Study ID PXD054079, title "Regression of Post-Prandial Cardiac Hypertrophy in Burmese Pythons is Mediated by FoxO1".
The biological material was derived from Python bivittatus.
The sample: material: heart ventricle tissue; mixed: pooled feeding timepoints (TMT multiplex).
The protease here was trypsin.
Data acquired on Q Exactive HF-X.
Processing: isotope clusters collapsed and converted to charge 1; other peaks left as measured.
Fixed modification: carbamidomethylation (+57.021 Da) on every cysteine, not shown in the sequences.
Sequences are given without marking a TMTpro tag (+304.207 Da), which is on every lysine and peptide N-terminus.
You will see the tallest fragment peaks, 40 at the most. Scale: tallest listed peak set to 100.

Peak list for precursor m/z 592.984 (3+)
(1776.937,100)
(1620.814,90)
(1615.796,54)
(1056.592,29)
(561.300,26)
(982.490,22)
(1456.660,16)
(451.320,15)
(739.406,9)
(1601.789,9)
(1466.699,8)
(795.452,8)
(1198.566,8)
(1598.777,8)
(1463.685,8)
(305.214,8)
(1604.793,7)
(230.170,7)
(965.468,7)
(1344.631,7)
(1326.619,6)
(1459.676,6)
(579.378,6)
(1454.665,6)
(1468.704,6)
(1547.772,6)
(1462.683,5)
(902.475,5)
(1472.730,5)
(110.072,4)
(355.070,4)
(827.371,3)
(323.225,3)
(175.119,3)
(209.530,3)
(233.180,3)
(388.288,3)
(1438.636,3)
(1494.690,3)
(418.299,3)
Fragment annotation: 305.214 -> cleaved tag, 451.320 -> y1, 579.378 -> y2, 739.406 -> b3, 795.452 -> y4, 965.468 -> b5-NH3, 982.490 -> b5, 1198.566 -> b7, 1326.619 -> b8, 1776.937 -> p
Best candidate: YRDQDSEQK
Confidence in the match: 99%
Next best: -
Modifications: only the fixed ones
Calculated monoisotopic mass: 1775.9299 Da
Matched intensity: 35%